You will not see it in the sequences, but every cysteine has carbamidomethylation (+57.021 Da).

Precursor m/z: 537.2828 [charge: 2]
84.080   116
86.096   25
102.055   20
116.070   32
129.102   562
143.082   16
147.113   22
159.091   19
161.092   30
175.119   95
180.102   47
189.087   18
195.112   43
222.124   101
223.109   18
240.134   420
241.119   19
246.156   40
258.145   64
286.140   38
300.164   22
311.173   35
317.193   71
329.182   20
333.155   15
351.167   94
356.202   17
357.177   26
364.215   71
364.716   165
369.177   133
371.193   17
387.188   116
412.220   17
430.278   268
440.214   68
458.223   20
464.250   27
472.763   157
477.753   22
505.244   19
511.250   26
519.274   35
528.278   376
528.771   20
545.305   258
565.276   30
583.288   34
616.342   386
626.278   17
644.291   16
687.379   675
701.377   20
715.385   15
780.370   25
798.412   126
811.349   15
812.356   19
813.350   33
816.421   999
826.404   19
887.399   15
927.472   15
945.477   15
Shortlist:
#1 EKEAADLAAR	99%
Modified residues: none
Molecular formula: C44H76N14O17
Protein's organism: Toxoplasma gondii
Measured neutral mass: 1072.551 Da
Ion assignments: 84.080 (imm K-NH3); 86.096 (imm L/I); 102.055 (a(1)); 143.082 (int. AA); 175.119 (y(1)); 240.134 (b(2)-H2O); 241.119 (b(2)-NH3); 246.156 (y(2)); 258.145 (b(2)); 300.164 (y(3)-NH3); 311.173 (int. KEA-H2O); 317.193 (y(3)); 329.182 (int. KEA); 369.177 (b(3)-H2O); 371.193 (int. AADL); 387.188 (b(3)); 430.278 (y(4)); 440.214 (b(4)-H2O); 458.223 (b(4)); 464.250 (y(9)-NH3++); 472.763 (y(9)++); 511.250 (b(5)-H2O); 528.278 (parent-H2O++); 528.771 (parent-NH3++); 545.305 (y(5)); 616.342 (y(6)); 626.278 (b(6)-H2O); 644.291 (b(6)); 687.379 (y(7)); 798.412 (y(8)-H2O); 816.421 (y(8))

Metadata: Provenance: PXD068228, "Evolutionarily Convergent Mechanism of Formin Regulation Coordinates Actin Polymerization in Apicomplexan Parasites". Sampled organism(s): Toxoplasma gondii ME49. Conditions of this sample: strain: ME49; extract: in-gel tryptic digest. Digestion: trypsin. Measurements were performed with Orbitrap Eclipse as the instrument.